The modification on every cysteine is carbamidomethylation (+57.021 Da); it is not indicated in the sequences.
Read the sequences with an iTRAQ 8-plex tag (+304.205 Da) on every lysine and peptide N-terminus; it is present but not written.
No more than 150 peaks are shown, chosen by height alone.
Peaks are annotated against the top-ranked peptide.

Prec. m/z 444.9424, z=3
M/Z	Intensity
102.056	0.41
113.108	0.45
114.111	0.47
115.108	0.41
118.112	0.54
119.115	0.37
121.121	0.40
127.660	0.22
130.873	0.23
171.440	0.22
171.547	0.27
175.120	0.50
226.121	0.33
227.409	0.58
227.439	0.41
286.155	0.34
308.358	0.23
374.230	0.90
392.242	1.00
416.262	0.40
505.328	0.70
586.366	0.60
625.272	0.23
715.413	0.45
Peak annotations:
mz,ion
175.120,y1 +R
416.262,y3 +LQ
586.366,y5 +GL
715.413,y6 +E
392.242,b1 +S
505.328,b2 +L
286.155,y2-NH3
102.056,imm E
113.108,tag reporter
114.111,tag reporter
115.108,tag reporter
118.112,tag reporter
119.115,tag reporter
121.121,tag reporter
Shortlist:
#1 SLLEGLLQR (0.99)
Modifications: only the fixed ones | Calculated mass: 1331.8080 Da | Precursor error: -1.9 ppm | Intensity explained: 66%

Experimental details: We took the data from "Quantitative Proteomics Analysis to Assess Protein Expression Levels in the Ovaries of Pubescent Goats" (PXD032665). Sample from Capra hircus. Sample conditions: strain: Anhui white goat; material: ovary; itraq mix: prepubertal and pubertal ovaries. Digestion: trypsin. Acquired on Q Exactive HF.